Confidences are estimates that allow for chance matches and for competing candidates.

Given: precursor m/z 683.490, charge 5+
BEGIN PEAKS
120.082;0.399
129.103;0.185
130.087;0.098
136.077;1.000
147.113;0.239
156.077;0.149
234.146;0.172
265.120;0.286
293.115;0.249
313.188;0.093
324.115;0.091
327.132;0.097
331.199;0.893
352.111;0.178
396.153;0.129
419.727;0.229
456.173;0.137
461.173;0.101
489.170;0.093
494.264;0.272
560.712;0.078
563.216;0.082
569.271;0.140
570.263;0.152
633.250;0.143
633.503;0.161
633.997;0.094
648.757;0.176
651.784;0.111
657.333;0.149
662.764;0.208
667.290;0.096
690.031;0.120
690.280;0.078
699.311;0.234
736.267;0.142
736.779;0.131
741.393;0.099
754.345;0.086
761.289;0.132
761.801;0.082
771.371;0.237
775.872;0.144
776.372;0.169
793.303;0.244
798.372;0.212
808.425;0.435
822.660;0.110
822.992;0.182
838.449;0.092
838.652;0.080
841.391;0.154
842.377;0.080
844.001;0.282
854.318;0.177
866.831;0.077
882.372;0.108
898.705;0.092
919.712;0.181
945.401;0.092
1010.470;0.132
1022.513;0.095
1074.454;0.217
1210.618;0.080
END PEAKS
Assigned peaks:
147.113  y1 +K
234.146  y2 +S
331.199  y3 +P
494.264  y4 +Y
657.333  y5 +Y
771.371  y6 +N
775.872  y12(2+)
841.391  y13(2+) +M
352.111  b3 +C[Pyro-carbamidomethyl]AH
489.170  b4 +H
854.318  b7 +NNH
560.712  b9(2+) +HE
662.764  b11(2+) +GF
736.267  b12(2+) +M[Oxidation]
793.303  b13(2+) +N
866.831  b14(2+) +F
844.001  b20(3+)
919.712  b22(3+) +IN
129.103  y1-H2O
130.087  y1-NH3
313.188  y3-H2O
754.345  y6-NH3
324.115  a3
461.173  a4
120.082  immonium F
136.077  immonium Y
776.372  y12(2+)+i
Proposed peptide: C[Pyro-carbamidomethyl]AHHNNHHEGFM[Oxidation]NFMHRDEEINYYPSK
Match confidence: favoured
Precursor neutral mass: 3412.414 Da

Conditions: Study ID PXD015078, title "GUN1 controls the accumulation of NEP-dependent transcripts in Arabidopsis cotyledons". Sampled organism(s): Arabidopsis thaliana. Experimental condition: strain: Col-0; genotype: wild type; material: seedlings (cotyledons); treatment: lincomycin; time: 6 days after sowing; extract: soluble protein fraction. The digest was prepared with trypsin. Acquisition was done on Q Exactive.